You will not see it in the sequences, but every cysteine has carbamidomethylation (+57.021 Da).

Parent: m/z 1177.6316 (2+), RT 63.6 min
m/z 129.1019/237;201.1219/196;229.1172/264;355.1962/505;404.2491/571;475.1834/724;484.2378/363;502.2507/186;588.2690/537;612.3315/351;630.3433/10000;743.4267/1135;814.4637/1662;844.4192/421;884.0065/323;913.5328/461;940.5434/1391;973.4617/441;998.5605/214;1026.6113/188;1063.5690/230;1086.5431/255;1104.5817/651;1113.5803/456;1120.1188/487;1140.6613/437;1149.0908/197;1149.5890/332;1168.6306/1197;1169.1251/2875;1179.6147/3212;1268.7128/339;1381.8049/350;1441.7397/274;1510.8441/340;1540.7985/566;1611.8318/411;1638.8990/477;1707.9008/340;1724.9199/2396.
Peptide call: DIMDLKQELQNLVAIPEKEK
Estimated probability: 99%
Calculated monoisotopic mass: 2353.2563 Da
Precursor mass error: -3.2 ppm
Cleavages seen: 16 of 19
Measured neutral mass: 2353.249 Da
Ions assigned:
m/z 129.1019/237 <y1-H2O>;201.1219/196 <a2>;229.1172/264 <b2>;355.1962/505 <internal-PEK>;404.2491/571 <y3>;475.1834/724 <b4>;484.2378/363 <internal-PEKE>;502.2507/186 <unassigned>;588.2690/537 <b5>;612.3315/351 <y5-H2O>;630.3433/10000 <y5>;743.4267/1135 <y6>;814.4637/1662 <y7>;844.4192/421 <b7>;884.0065/323 <y15++>;913.5328/461 <y8>;940.5434/1391 <y16++>;973.4617/441 <b8>;998.5605/214 <unassigned>;1026.6113/188 <y9>;1063.5690/230 <y18++>;1086.5431/255 <b9>;1104.5817/651 <b19++>;1113.5803/456 <unassigned>;1120.1188/487 <y19++>;1140.6613/437 <y10>;1149.0908/197 <unassigned>;1149.5890/332 <unassigned>;1168.6306/1197 <precursor-H2O++>;1169.1251/2875 <precursor-NH3++>;1179.6147/3212 <unassigned>;1268.7128/339 <y11>;1381.8049/350 <y12>;1441.7397/274 <b12>;1510.8441/340 <y13>;1540.7985/566 <b13>;1611.8318/411 <b14>;1638.8990/477 <y14>;1707.9008/340 <b15-NH3>;1724.9199/2396 <b15>.

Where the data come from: In terms of species, the sample is from Homo sapiens. The proteins had been digested by trypsin. Frag. method: HCD.